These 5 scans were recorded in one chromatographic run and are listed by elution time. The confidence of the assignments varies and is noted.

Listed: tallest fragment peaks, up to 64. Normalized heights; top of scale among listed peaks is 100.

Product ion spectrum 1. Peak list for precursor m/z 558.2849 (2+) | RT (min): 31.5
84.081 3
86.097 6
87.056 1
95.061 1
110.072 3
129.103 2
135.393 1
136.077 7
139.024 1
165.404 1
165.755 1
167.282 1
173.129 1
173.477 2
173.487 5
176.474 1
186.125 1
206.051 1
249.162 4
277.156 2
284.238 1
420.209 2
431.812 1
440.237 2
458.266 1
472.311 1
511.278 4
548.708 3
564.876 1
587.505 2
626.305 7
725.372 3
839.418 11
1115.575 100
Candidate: LYNVDAGHRA
Match probability: 95%
Modifications: none | Calculated mass: 1114.5520 Da | Precursor neutral mass: 1114.555 Da
Fragment assignments: {"440.237": "y4", "511.278": "y5 +A", "626.305": "y6 +D", "725.372": "y7 +V", "839.418": "y8 +N", "420.209": "y8 2+", "277.156": "b2 +LY", "249.162": "a2", "86.097": "imm(L/I)", "87.056": "imm(N)", "110.072": "imm(H)", "136.077": "imm(Y)"}

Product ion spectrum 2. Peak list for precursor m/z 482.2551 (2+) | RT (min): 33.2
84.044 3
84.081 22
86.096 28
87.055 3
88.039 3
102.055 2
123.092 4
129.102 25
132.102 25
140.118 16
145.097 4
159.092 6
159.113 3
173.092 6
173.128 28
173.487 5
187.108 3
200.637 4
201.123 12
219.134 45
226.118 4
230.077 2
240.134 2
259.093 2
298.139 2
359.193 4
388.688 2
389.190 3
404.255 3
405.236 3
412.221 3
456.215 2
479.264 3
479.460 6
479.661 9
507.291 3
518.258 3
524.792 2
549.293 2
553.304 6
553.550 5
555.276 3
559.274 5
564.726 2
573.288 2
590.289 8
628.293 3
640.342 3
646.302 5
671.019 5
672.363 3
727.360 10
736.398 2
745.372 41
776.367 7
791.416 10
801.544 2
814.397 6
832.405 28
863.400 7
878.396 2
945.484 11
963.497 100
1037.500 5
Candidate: unidentified
Precursor neutral mass: 962.496 Da

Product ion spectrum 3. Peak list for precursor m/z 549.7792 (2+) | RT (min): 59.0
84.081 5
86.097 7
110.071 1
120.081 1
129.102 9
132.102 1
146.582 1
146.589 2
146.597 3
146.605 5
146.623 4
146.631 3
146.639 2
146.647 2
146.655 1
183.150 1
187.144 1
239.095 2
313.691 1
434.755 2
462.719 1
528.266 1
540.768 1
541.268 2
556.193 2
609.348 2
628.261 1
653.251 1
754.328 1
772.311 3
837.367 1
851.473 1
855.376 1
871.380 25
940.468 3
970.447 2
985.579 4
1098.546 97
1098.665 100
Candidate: not identified
Precursor neutral mass: 1097.544 Da

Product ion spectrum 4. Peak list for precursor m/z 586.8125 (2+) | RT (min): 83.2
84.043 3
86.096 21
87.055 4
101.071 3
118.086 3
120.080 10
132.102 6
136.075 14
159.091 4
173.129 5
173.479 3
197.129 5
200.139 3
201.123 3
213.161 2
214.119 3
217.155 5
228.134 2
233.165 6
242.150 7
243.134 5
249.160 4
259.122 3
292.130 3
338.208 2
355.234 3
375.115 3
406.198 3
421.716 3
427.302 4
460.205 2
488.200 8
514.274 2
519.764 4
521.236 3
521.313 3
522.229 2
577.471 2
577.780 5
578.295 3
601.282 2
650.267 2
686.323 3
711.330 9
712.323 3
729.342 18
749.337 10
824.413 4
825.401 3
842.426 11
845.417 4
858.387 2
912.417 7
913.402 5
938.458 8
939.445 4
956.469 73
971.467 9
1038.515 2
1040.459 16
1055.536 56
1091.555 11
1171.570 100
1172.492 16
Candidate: QLLGSDDINVV
Match probability: 95%
Modifications: none | Calculated mass: 1171.6085 Da | Precursor neutral mass: 1171.610 Da
Fragment assignments: {"118.086": "y1 +V", "217.155": "y2 +V", "242.150": "b2 +QL", "355.234": "b3 +L", "729.342": "b7", "842.426": "b8 +I", "956.469": "b9 +N", "1055.536": "b10 +V", "338.208": "b3-NH3", "711.330": "b7-H2O", "824.413": "b8-H2O", "825.401": "b8-NH3", "938.458": "b9-H2O", "939.445": "b9-NH3", "1038.515": "b10-NH3", "101.071": "a1", "578.295": "precursor-NH3 2+", "200.139": "internal-IN-CO", "214.119": "internal-NV", "228.134": "internal-IN", "375.115": "internal-GSDD", "84.043": "imm(Q-NH3)", "86.096": "imm(L/I)", "87.055": "imm(N)"}
Further peaks fit a co-eluting peptide: YLEEDVYQL, 2+, precursor 586.28. Ions: y1 132.102, b3 406.198, b5 650.267, b6 749.337, b8 1040.459

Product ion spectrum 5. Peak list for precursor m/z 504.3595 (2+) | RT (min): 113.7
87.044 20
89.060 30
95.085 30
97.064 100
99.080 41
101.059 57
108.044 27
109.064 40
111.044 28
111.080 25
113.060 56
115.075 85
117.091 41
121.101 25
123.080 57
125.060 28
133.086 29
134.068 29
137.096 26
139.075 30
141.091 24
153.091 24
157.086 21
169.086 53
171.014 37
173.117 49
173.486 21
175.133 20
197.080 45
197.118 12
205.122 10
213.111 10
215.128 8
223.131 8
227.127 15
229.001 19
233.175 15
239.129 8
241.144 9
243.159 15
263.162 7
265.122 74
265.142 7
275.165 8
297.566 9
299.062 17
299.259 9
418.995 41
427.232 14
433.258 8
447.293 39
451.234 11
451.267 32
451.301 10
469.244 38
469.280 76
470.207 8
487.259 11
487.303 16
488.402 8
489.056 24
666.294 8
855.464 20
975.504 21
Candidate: no peptide assigned
Precursor neutral mass: 1006.704 Da

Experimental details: The sample is from Homo sapiens. The sample: run type: fraction series; strain: SK-N-MC expressing HLA-A*02:01; material: cells; health: Ewing sarcoma; treatment: untreated; extract: HLA class I peptides (bb7.2 immunoprecipitation); fraction: 3. The samples were not digested with a protease. Measurements were performed with Orbitrap Fusion as the instrument.